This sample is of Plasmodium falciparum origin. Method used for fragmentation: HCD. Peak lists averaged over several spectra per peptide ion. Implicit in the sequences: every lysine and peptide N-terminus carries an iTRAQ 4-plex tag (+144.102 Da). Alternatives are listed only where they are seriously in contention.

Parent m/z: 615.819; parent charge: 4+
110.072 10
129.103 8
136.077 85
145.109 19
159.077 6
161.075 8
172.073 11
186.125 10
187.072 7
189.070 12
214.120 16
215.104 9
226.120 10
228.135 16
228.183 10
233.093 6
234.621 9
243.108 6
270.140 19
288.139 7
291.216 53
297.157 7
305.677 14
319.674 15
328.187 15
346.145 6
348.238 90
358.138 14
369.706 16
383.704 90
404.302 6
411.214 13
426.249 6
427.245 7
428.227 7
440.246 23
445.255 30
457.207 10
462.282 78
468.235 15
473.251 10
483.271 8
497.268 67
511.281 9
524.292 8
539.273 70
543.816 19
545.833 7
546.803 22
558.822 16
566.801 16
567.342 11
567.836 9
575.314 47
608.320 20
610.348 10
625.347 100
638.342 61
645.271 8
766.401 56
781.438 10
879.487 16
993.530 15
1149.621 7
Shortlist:
1. EHGAVQINVGMVDANGVYNGK	almost certain
Modifications: only the fixed ones; Calculated monoisotopic mass: 2459.2471 Da; Intensity explained: 85%; Bonds covered: 14 of 20; Order taken from the database: E1-H2, M11-N15, G16-V17
Marked peaks: 110.072: imm H | 136.077: imm Y | 145.109: cleaved tag | 159.077: internal DA-CO | 161.075: internal GM-CO | 172.073: internal NG | 186.125: internal NV-CO | 187.072: internal DA | 189.070: internal GM | 214.120: internal NV | 215.104: internal VD | 228.135: internal VQ | 234.621: b3^2 | 243.108: internal ANG | 270.140: b4^2 | 288.139: internal VGM | 291.216: y1 | 319.674: b5^2 | 346.145: internal MVD | 348.238: y2 | 358.138: internal DANG | 383.704: b6^2 | 411.214: b2 | 440.246: b7^2 | 445.255: y3-NH3 | 462.282: y3 | 468.235: b3 | 497.268: b8^2 | 511.281: a4 | 539.273: b4 | 546.803: b9^2 | 566.801: b10-NH3^2 | 575.314: b10^2 | 608.320: y4-NH3 | 610.348: a5 | 625.347: y4 | 638.342: b5 | 766.401: b6 | 781.438: y6 | 879.487: b7 | 993.530: b8 | 1149.621: b10